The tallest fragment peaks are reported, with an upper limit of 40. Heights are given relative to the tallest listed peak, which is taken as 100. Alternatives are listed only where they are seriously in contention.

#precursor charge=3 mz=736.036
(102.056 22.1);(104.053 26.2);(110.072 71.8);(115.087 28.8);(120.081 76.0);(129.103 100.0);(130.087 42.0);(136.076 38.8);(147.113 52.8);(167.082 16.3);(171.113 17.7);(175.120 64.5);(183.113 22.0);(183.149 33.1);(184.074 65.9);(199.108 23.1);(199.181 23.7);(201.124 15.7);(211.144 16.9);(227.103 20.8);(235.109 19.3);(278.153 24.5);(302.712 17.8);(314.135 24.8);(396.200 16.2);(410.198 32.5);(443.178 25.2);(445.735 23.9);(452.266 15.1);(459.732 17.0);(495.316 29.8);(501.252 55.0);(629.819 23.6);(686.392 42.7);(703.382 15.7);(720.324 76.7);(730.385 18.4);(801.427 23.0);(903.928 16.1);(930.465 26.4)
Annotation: 102.056: imm. E, 104.053: imm. M, 129.103: y(1)-18, 130.087: y(1)-17, 147.113: y(1), 278.153: y(2), 314.135: int. PTD, 410.198: b(6)^2+, 443.178: int. PTDE, 459.732: b(7)^2+, 495.316: b(4)-98, 501.252: b(8)-18^2+, 629.819: b(11)-18^2+, 703.382: precursor-98^3+, 720.324: y(6), 930.465: y(8)
What it could be:
#1 LRRS[Phospho]PEVTLGSPLPTDEMK 85%
Mods: phosphorylation on S4
Chemical formula: C91H157N26O33PS
Calculated mass: 2205.0865 Da
Share of listed intensity explained: 45%
Cleavages seen: 6 of 18
Source protein: C2H2-type domain-containing protein (NCU02994, Q1K941)
Location: 1417-1435
Species: Neurospora crassa
Observed mass: 2205.086 Da

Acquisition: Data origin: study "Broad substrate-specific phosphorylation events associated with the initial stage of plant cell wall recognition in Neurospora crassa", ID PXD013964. The sample material stems from Neurospora crassa. Conditions of this sample: strain: FGSC 2489; genotype: wild type; medium: Vogel's salts, pre-grown on 2% sucrose; treatment: cellobiose; dose: 0.5%; time: 2 minute; extract: IMAC phosphopeptide enrichment. The peptides result from digestion with trypsin. Run on Q Exactive.